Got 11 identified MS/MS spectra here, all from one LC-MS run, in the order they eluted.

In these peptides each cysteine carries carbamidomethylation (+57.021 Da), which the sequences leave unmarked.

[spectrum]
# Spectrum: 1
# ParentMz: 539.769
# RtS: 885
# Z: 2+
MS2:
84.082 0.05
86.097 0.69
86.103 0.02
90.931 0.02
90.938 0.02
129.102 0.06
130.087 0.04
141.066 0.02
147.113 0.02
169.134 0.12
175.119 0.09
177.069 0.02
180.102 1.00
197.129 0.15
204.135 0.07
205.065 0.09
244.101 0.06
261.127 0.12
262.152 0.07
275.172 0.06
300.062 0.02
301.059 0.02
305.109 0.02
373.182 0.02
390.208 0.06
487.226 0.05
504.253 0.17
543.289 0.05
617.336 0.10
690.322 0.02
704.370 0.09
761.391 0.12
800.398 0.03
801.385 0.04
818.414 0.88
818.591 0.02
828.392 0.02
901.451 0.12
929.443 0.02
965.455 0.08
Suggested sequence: IM(ox)GGSLNQSR (secure)
Labelled peaks:
86.097	immonium L/I
175.119	y1
177.069	M(ox)G-CO internal
197.129	b2-CH4SO
205.065	M(ox)G internal
261.127	b2
262.152	y2
373.182	y3-NH3
390.208	y3
487.226	y4-NH3
504.253	y4
617.336	y5
704.370	y6
761.391	y7
800.398	y8-H2O
801.385	y8-NH3
818.414	y8
901.451	y9-CH4SO
965.455	y9

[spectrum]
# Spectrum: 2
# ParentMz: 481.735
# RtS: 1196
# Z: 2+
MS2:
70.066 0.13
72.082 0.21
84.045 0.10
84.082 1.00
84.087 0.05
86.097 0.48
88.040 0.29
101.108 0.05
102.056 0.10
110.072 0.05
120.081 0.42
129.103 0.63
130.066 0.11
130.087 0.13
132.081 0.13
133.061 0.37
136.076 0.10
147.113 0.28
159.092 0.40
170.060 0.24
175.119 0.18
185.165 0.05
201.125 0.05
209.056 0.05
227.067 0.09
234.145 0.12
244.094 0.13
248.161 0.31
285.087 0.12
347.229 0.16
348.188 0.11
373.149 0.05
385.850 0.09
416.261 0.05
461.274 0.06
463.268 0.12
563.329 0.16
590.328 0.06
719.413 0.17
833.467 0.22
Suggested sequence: WDAEINSK (secure)
Labelled peaks:
84.045	immonium E-H2O
84.082	immonium K-NH3
86.097	immonium L/I
88.040	immonium D
101.108	immonium K
102.056	immonium E
129.103	y1-H2O
130.087	y1-NH3
147.113	y1
159.092	immonium W
234.145	y2
348.188	y3
373.149	b3
461.274	y4

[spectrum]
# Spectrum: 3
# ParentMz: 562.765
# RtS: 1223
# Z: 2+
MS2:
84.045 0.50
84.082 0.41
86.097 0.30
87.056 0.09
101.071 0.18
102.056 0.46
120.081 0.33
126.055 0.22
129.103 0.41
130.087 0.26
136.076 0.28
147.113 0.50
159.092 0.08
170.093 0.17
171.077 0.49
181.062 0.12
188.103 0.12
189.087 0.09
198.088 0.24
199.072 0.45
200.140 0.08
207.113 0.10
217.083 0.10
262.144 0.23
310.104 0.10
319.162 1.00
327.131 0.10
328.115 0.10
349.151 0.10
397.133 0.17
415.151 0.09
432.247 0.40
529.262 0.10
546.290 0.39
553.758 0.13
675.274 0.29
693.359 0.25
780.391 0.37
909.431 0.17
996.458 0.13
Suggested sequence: QSESFNIGDK (secure)
Labelled peaks:
84.045	immonium E-H2O
84.082	immonium K-NH3
86.097	immonium L/I
87.056	immonium N
101.071	a1
102.056	immonium E
120.081	immonium F
129.103	y1-H2O
130.087	y1-NH3
147.113	y1
188.103	a2
189.087	SE-CO internal
198.088	b2-H2O
199.072	b2-NH3
217.083	SE internal
262.144	y2
319.162	y3
327.131	b3-H2O
328.115	b3-NH3
349.151	SFN internal
415.151	b4-NH3
432.247	y4
529.262	y5-NH3
546.290	y5
553.758	precursor-H2O²⁺
675.274	b6-H2O
693.359	y6
780.391	y7
909.431	y8
996.458	y9

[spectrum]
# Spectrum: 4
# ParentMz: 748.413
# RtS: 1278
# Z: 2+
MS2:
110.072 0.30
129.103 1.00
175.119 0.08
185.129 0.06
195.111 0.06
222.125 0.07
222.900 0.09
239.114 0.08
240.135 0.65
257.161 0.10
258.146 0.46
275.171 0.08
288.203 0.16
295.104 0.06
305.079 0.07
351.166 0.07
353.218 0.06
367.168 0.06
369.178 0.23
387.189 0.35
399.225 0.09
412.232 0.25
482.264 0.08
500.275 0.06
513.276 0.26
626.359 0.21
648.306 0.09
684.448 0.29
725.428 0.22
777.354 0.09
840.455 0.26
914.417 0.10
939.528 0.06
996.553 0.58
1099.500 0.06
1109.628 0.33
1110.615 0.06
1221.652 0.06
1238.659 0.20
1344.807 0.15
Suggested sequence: EKELGVDVLTHQK (secure)
Labelled peaks:
110.072	immonium H
129.103	y1-H2O
239.114	TH internal
240.135	b2-H2O
257.161	y2-H2O
258.146	b2
275.171	y2
369.178	b3-H2O
387.189	b3
399.225	ELGV internal
412.232	y3
482.264	b4-H2O
500.275	b4
513.276	y4
626.359	y5
725.428	y6
840.455	y7
939.528	y8
996.553	y9
1109.628	y10
1221.652	b11
1238.659	y11

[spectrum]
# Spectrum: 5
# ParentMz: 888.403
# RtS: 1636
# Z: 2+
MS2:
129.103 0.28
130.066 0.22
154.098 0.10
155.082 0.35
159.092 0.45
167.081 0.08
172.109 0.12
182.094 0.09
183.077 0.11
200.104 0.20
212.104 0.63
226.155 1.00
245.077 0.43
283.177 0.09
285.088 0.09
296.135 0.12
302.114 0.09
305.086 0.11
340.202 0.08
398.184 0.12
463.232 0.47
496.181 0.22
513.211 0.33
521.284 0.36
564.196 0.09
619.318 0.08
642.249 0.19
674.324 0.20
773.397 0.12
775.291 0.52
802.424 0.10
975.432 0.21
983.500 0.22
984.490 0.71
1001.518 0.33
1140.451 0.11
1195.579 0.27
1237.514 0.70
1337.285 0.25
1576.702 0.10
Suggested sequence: QAGGPKPPGPNPNWDED (probable)
Labelled peaks:
155.082	GP internal
159.092	immonium W
172.109	a2
182.094	b2-H2O
183.077	b2-NH3
200.104	b2
212.104	PN internal
226.155	PK internal
245.077	y2-H2O
283.177	GPK internal
296.135	b4-H2O
302.114	WD internal
340.202	GGPK internal
398.184	PNW internal
463.232	PPGPN internal
513.211	PNWD internal
521.284	b6-H2O
564.196	y4
619.318	b7-NH3
642.249	PNWDE internal
773.397	b9-NH3
775.291	y6
983.500	b11-H2O
984.490	b11-NH3
1001.518	b11
1140.451	y10
1195.579	b13-NH3
1237.514	y11
1576.702	y15

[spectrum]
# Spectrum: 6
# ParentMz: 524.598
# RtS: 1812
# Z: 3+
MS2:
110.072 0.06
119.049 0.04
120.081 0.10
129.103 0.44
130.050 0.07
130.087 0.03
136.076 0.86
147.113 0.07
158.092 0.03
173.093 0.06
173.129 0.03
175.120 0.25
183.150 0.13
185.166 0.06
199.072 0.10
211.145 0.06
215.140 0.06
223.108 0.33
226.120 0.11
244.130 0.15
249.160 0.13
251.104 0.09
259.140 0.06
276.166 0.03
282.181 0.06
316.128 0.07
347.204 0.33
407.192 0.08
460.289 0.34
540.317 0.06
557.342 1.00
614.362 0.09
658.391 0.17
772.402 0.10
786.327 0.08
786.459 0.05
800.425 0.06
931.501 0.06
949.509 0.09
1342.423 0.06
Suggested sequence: (ac)-SSYDKYQTPLATR (secure)
Labelled peaks:
130.050	b1
136.076	immonium Y
158.092	y1-NH3
173.093	AT internal
175.120	y1
183.150	PL-CO internal
199.072	b2-H2O
211.145	PL internal
223.108	SY-CO internal
244.130	DK internal
251.104	SY internal
259.140	y2-NH3
276.166	y2
282.181	PLA internal
347.204	y3
407.192	YDK internal
460.289	y4
540.317	y5-NH3
557.342	y5
658.391	y6
786.327	b6
931.501	y8-H2O
949.509	y8

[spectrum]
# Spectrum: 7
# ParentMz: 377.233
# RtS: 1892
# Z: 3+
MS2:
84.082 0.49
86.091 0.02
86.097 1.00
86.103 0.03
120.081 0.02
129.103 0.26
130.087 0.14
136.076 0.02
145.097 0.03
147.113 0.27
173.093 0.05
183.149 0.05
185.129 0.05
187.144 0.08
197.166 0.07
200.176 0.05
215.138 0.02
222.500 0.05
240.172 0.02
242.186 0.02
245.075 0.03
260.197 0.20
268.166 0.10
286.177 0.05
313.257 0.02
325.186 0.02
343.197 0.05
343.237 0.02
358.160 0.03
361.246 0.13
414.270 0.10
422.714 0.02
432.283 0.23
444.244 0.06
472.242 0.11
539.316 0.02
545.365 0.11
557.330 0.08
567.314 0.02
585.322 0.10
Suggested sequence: KVDELLATLK (secure)
Labelled peaks:
84.082	immonium K-NH3
86.097	immonium L/I
129.103	y1-H2O
130.087	y1-NH3
145.097	AT-CO internal
147.113	y1
173.093	AT internal
185.129	LA internal
187.144	TL-CO internal
200.176	a2
215.138	TL internal
242.186	y2-H2O
245.075	DE internal
260.197	y2
268.166	LAT-H2O internal
286.177	LAT internal
325.186	b3-H2O
343.197	b3
343.237	y3-H2O
358.160	DEL internal
361.246	y3
414.270	y4-H2O
432.283	y4
444.244	a4
472.242	b4
545.365	y5
557.330	a5
567.314	b5-H2O
585.322	b5

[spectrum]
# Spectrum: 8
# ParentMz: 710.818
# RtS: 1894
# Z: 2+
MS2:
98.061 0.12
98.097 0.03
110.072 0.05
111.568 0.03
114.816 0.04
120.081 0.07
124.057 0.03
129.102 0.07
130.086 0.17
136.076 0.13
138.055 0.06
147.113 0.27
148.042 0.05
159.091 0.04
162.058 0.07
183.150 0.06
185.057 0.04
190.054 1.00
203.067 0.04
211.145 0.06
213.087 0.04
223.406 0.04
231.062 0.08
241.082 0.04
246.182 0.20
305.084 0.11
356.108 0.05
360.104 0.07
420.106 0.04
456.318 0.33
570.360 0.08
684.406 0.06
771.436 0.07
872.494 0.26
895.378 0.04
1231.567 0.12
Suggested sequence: (ac)-M(ox)DDETSNNPIVK (secure)
Labelled peaks:
129.102	y1-H2O
130.086	y1-NH3
147.113	y1
162.058	a1
183.150	PI-CO internal
190.054	b1
203.067	DD-CO internal
211.145	PI internal
231.062	DD internal
241.082	b2-CH4SO
246.182	y2
305.084	b2
356.108	b3-CH4SO
360.104	DDE internal
420.106	b3
456.318	y4
570.360	y5
684.406	y6
771.436	y7
872.494	y8
1231.567	y11

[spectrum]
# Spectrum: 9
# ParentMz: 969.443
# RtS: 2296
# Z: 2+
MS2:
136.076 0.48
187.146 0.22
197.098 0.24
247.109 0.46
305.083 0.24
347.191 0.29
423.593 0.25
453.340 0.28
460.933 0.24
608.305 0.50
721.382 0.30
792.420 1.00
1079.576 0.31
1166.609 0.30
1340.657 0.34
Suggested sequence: YTEGM(ox)SSSTSVAINFAEK (probable)
Labelled peaks:
136.076	immonium Y
247.109	b2-H2O
347.191	y3
608.305	y5
721.382	y6
792.420	y7
1079.576	y10
1166.609	y11
1340.657	y13

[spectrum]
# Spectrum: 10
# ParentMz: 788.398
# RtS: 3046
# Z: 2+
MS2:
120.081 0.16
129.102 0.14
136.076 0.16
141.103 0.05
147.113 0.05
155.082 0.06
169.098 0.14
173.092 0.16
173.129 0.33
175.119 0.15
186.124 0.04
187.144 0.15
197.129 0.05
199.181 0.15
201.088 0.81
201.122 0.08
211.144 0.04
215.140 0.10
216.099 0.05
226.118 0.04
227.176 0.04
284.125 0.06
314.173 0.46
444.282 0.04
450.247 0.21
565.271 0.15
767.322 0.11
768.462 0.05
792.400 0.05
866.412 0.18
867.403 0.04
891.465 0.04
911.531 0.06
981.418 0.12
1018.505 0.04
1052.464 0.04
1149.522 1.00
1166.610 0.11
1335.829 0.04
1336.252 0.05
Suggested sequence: AELLPADVSDDAGFR (probable)
Labelled peaks:
120.081	immonium F
141.103	PA-CO internal
169.098	PA internal
173.092	a2
175.119	y1
199.181	LL-CO internal
201.088	b2
211.144	LP internal
227.176	LL internal
284.125	PAD internal
314.173	b3
450.247	y4
565.271	y5
767.322	y7
866.412	y8
981.418	y9
1052.464	y10
1149.522	y11

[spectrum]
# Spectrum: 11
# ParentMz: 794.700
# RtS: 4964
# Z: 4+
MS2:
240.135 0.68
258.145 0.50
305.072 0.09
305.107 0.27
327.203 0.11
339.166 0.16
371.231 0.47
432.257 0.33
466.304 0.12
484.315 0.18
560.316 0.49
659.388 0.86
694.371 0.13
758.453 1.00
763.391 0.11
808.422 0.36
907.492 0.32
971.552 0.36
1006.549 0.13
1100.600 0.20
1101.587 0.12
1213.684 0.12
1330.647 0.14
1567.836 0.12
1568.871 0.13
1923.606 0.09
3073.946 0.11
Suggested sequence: GTVIIVATEGQTIDIPPGSILENVVVQGSLR (probable)
Labelled peaks:
240.135	b3-H2O
258.145	b3
327.203	VVQ internal
339.166	PPGS internal
371.231	b4
432.257	y4
466.304	b5-H2O
484.315	b5
560.316	y5
659.388	y6
758.453	y7
971.552	y9
1100.600	y10
1213.684	y11

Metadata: The sample is from Sordaria macrospora. The sample: genotype: wild type; medium: SWG medium. Enzyme used for proteolysis: trypsin. Spectra were acquired by HCD fragmentation; the instrument was Q Exactive HF.